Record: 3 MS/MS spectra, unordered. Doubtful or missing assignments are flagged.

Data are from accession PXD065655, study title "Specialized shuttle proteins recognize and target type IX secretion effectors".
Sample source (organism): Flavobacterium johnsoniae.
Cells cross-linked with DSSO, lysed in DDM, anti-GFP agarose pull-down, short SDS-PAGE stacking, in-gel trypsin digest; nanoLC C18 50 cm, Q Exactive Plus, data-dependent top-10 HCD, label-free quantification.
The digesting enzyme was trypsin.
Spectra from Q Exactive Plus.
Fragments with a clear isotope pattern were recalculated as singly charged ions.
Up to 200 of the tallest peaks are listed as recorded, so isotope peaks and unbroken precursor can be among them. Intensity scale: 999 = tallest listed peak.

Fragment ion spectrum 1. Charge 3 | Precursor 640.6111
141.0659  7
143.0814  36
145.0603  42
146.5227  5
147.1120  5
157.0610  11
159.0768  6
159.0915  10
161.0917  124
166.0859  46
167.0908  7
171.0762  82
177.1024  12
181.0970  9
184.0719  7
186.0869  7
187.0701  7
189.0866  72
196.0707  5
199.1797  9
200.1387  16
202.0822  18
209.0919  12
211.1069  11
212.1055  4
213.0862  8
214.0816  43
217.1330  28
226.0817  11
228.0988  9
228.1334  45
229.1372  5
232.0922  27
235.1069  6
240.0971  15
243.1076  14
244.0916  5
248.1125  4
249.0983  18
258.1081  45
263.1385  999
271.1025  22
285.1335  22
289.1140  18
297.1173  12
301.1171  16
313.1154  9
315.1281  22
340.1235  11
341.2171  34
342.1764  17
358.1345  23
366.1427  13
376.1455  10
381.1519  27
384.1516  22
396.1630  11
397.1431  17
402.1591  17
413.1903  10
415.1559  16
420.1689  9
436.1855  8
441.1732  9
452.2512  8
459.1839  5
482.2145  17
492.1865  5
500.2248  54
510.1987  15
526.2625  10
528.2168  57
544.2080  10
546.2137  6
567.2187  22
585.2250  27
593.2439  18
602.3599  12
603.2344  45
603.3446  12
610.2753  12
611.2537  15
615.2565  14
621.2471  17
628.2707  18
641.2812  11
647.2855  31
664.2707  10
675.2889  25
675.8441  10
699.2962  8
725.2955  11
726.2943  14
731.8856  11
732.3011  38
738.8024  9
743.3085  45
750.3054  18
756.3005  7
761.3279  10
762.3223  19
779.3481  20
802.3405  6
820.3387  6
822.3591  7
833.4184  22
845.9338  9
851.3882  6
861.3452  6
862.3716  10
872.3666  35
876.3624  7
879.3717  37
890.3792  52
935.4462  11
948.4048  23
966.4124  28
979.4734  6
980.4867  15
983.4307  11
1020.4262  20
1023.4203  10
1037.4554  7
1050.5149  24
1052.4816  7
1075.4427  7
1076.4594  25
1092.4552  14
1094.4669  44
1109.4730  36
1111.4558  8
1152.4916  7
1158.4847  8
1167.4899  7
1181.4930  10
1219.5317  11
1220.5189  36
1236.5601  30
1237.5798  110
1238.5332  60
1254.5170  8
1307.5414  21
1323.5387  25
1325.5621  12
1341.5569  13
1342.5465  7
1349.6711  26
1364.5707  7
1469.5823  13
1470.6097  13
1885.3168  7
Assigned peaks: 166.09 (y1); 263.14 (y2); 1152.49 (y9); 189.09 (b2); 420.17 (b5); 621.25 (b8); 1158.48 (b12); 171.08 (b2-H2O); 258.11 (b3-H2O); 315.13 (b4-H2O); 402.16 (b5-H2O); 459.18 (b6-H2O); 546.21 (b7-H2O); 603.23 (b8-H2O); 750.31 (b9-H2O); 756.30 (b15-H2O(2+)); 820.34 (b16-H2O(2+)); 161.09 (a2); 145.06 (internal SG); 184.07 (internal GSG-H2O); 202.08 (internal GSG); 214.08 (internal SSG-H2O); 232.09 (internal SSG); 235.11 (internal FS); 244.09 (internal DQ); 285.13 (internal HF); 289.11 (internal SGSG); 381.15 (internal DQH); 413.19 (internal QHF); 500.22 (internal QHFS); 528.22 (internal FDQH); 167.09 (y1 isotope)
Putative peptide: TSSGSGSGFFDQHFSQPF, probability 60%

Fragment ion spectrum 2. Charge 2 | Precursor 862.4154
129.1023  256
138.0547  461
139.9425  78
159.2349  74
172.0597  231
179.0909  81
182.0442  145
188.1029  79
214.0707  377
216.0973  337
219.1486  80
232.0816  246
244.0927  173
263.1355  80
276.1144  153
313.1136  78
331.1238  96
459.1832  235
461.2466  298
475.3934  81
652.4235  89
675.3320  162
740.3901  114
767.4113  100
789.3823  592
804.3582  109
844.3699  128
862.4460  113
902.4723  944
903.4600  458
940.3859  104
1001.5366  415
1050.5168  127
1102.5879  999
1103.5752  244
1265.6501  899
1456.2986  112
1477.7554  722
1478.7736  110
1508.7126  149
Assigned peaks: 461.25 (y4); 675.33 (y6); 789.38 (y7); 902.47 (y8); 1001.54 (y9); 1102.59 (y10); 1265.65 (y11); 1508.71 (y13); 216.10 (b2); 331.12 (b3); 459.18 (b4); 313.11 (b3-H2O); 804.36 (b7-H2O); 188.10 (a2); 244.09 (internal N(deam)Q)
Putative peptide: NTN(deam)QYTVLNVDQASR, probability 98%
Modified residues: deamidation on N3
Precursor error: -0.6 ppm
Intensity explained: 54%
Bond coverage: 9 of 14

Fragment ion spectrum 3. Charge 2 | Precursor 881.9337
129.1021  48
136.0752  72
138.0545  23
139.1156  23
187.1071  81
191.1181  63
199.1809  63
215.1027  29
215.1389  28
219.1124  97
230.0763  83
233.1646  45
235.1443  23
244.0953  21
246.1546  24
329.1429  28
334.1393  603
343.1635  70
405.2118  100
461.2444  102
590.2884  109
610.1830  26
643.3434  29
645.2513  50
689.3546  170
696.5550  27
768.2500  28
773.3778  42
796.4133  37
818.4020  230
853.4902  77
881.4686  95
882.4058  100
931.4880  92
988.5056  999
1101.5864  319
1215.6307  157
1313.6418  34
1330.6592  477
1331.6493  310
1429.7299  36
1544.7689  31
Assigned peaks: 246.15 (y2); 461.24 (y4); 590.29 (y5); 689.35 (y6); 818.40 (y7); 931.49 (y8); 988.51 (y9); 1101.59 (y10); 1215.63 (y11); 1330.66 (y12); 1429.73 (y13); 1544.77 (y14); 219.11 (b2); 334.14 (b3); 1313.64 (y12-NH3); 645.25 (b6-NH3); 191.12 (a2); 187.11 (internal DV-CO); 215.10 (internal DV); 230.08 (internal N(deam)N); 329.14 (internal VN(deam)N); 343.16 (internal N(deam)NI)
Putative peptide: FADVN(deam)NIGLEVETNAR, probability 98%
Modified residues: deamidation on N5
Precursor error: -0.3 ppm
Intensity explained: 76%
Bond coverage: 12 of 15